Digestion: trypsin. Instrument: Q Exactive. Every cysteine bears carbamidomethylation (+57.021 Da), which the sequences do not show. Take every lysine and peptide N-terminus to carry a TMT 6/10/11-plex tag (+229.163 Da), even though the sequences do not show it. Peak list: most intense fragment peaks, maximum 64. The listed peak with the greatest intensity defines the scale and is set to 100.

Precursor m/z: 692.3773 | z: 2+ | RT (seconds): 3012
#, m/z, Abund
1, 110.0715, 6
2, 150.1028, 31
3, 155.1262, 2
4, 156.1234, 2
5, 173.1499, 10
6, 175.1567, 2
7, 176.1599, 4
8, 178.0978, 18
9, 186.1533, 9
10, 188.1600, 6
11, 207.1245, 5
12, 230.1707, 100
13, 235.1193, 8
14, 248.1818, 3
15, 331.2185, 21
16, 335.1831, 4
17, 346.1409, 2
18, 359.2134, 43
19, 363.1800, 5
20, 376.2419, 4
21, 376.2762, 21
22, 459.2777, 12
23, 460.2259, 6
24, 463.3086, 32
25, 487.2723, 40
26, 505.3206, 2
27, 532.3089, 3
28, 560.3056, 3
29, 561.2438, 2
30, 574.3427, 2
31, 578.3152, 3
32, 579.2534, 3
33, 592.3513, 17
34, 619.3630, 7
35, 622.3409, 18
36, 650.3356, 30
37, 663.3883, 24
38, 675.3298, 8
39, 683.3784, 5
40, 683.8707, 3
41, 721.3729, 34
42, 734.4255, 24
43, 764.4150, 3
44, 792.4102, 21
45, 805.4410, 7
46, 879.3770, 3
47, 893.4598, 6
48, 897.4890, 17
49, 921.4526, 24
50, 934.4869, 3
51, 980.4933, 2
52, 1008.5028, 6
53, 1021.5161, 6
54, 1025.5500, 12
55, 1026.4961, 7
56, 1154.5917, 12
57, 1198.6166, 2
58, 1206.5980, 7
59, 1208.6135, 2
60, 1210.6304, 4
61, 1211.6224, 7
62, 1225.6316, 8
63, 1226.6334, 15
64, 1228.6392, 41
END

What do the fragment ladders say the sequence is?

The precursor sits at m/z 692.3773 with charge 2+, so the neutral mass is 1382.740 Da.

y series read C-terminus first; origin at water plus a proton (19.018):
y1 376.2762: +357.2584 = K(+229.16)
y2 463.3086: +87.0324 = S
y3 592.3513: +129.0427 = E
y4 663.3883: +71.0370 = A
y5 734.4255: +71.0372 = A
y6 897.4890: +163.0635 = Y
y7 1025.5500: +128.0610 = Q
MH+ - last y ion: 358.20 = E with the terminal +229.16

We read the b series from the N-terminus, starting from a proton (1.007):
b1 359.2134: +358.2061 = E with the terminal +229.16
b2 487.2723: +128.0589 = Q
b3 650.3356: +163.0633 = Y
b4 721.3729: +71.0373 = A
b5 792.4102: +71.0373 = A
b6 921.4526: +129.0424 = E
Taking water and the last b ion from MH+ leaves 444.28 = a gap that could be K(+229.16) + S

Matched peptide: EQYAAESK. Calculated mass: 1382.745 Da.

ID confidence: 0.99
Peaks accounted for: 230.1707 [whole tag], 331.2185 [a1], 359.2134 [b1], 376.2762 [y1], 459.2777 [a2], 463.3086 [y2], 487.2723 [b2], 574.3427 [y3-H2O], 592.3513 [y3], 622.3409 [a3], 650.3356 [b3], 663.3883 [y4], 683.3784 [prec-H2O++], 683.8707 [prec-NH3++], 721.3729 [b4], 734.4255 [y5], 764.4150 [a5], 792.4102 [b5], 893.4598 [a6], 897.4890 [y6], 921.4526 [b6], 1025.5500 [y7]